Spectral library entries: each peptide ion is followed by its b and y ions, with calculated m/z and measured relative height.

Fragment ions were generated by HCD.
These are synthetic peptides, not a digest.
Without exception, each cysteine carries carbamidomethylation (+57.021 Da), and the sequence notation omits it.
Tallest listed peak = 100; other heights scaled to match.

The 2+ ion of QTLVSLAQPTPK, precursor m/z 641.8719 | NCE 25
230.114 22 b2
244.166 14 y2
343.198 12 b3
442.266 26 y4
470.777 4 y9²⁺
529.298 1 b5
570.325 11 y5
641.362 43 y6
713.419 1 b7
754.446 20 y7
841.478 100 y8
940.546 38 y9
1053.630 32 y10
1154.678 4 y11

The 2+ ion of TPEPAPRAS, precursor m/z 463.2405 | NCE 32
199.108 27 b2
215.624 2 y4²⁺
299.669 12 y6²⁺
328.150 7 b3
333.188 2 y3
412.717 7 y8²⁺
430.241 13 y4
501.278 8 y5
598.331 100 y6
727.373 13 y7
824.426 4 y8

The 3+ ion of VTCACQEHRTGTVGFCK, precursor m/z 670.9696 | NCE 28
147.113 7 y1
201.123 26 b2
307.143 7 y2
511.233 2 y4
513.263 4 y9²⁺
571.745 3 b9²⁺
581.793 11 y10²⁺
610.302 2 y5
646.314 8 y11²⁺
710.344 7 y12²⁺
768.371 3 y7
779.348 6 b14²⁺
790.359 31 y13²⁺
825.877 48 y14²⁺
852.883 3 b15²⁺
905.893 100 y15²⁺
932.898 5 b16²⁺
956.417 34 y16²⁺

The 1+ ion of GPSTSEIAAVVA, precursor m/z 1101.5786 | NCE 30
242.114 19 b3
559.236 55 b6
672.320 52 b7
743.357 61 b8
814.394 100 b9
913.463 91 b10

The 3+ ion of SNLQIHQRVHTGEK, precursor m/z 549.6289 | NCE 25
147.113 7 y1
202.082 58 b2
315.166 16 b3
333.177 2 y3
413.730 4 y7²⁺
434.225 4 y4
443.225 8 b4
477.759 15 y8²⁺
489.267 2 b8²⁺
538.802 3 b9²⁺
546.289 46 y9²⁺
556.309 4 b5
571.283 3 y5
602.831 48 y10²⁺
607.331 3 b10²⁺
657.855 7 b11²⁺
666.860 84 y11²⁺
670.352 2 y6
693.368 4 b6
723.402 100 y12²⁺
750.887 21 b13²⁺
780.424 5 y13²⁺

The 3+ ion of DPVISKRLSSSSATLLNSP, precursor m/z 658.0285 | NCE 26
116.071 100 y1
203.103 53 y2
213.087 7 b2
312.155 21 b3
317.146 7 y3
425.239 11 b4
512.271 4 b5
664.862 5 b13²⁺
715.398 28 y7
771.928 72 b15²⁺
828.470 56 b16²⁺
885.491 51 b17²⁺
929.007 39 b18²⁺

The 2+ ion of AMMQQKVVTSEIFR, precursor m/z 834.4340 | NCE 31
175.119 17 y1
203.085 28 b2
322.187 6 y2
334.125 11 b3
435.271 11 y3
462.184 11 b4
590.242 17 b5
651.346 17 y5
667.875 6 y11²⁺
718.337 6 b6
733.395 44 y12²⁺
752.394 50 y6
798.915 11 y13²⁺
817.406 33 b7
851.462 94 y7
916.474 11 b8
950.531 100 y8
1078.625 67 y9
1206.684 44 y10
1334.743 17 y11

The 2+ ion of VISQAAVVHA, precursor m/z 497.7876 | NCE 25
213.160 30 b2
227.114 8 y2
300.192 6 b3
326.182 5 y3
391.711 14 y8²⁺
425.251 6 y4
448.253 4 y9²⁺
496.288 11 y5
499.287 3 b5
567.325 20 y6
695.383 8 y7
782.416 100 y8
895.500 5 y9

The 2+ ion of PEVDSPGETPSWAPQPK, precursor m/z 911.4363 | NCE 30
147.113 2 y1
227.103 69 b2
244.166 42 y2
326.171 30 b3
441.198 37 b4
469.277 46 y4
528.230 35 b5
540.314 23 y5
625.283 4 b6
647.825 14 y12²⁺
691.341 9 y13²⁺
726.393 5 y6
798.389 1 y15²⁺
811.347 10 b8
813.425 4 y7
910.478 51 y8
912.395 15 b9
1011.526 28 y9
1096.479 1 b11
1140.568 5 y10
1197.590 15 y11
1282.559 4 b12
1294.643 100 y12
1353.596 8 b13
1381.675 26 y13
1496.702 23 y14
1578.707 6 b15
1595.770 9 y15

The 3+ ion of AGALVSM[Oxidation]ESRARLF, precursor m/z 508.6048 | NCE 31
129.066 17 b2
200.103 29 b3
313.187 8 b4
375.224 3 y6²⁺
439.746 2 y7²⁺
513.263 4 y8²⁺
556.779 58 y9²⁺
606.314 100 y10²⁺
662.856 45 y11²⁺
698.374 19 y12²⁺
726.885 29 y13²⁺

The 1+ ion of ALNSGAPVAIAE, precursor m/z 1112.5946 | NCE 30
185.128 17 b2
219.098 15 y2
403.219 9 y4
514.262 52 b6
599.340 100 y6
710.383 22 b8
781.420 26 b9